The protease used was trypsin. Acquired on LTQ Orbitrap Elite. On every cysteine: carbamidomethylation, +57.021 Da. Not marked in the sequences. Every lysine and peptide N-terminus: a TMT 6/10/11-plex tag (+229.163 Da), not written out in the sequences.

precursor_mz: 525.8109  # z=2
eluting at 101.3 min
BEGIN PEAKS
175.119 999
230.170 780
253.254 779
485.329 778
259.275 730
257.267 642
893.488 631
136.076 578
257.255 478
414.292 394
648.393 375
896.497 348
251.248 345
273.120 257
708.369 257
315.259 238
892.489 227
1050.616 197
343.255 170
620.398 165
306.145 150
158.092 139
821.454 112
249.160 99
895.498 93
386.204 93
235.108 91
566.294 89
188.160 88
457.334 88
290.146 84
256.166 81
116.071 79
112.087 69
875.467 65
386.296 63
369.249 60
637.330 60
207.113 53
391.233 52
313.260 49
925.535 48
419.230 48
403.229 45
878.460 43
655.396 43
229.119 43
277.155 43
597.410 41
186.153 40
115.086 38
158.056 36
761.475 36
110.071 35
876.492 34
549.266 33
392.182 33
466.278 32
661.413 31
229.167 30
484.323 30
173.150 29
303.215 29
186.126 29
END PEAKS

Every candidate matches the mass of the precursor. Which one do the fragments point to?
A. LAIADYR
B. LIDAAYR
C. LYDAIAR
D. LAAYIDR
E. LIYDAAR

Candidate D. Looking at matched b and y ions, we get 6 for A, 4 for B, 4 for C, 11 for D and 4 for E.

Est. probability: 99%
Peak labels: 112.087 -> imm. R-17 | 136.076 -> imm. Y | 158.092 -> y1-17 | 175.119 -> y1 | 207.113 -> internal AY-28 | 229.119 -> internal ID | 230.170 -> intact tag | 235.108 -> internal AY | 249.160 -> internal YI-28 | 273.120 -> y2-17 | 277.155 -> internal YI | 290.146 -> y2 | 306.145 -> internal AAY | 315.259 -> a1 | 343.255 -> b1 | 386.204 -> y3-17 | 386.296 -> a2 | 392.182 -> internal YID | 403.229 -> y3 | 414.292 -> b2 | 419.230 -> internal AAYI | 457.334 -> a3 | 485.329 -> b3 | 549.266 -> y4-17 | 566.294 -> y4 | 620.398 -> a4 | 637.330 -> y5 | 648.393 -> b4 | 708.369 -> y6 | 761.475 -> b5 | 1050.616 -> p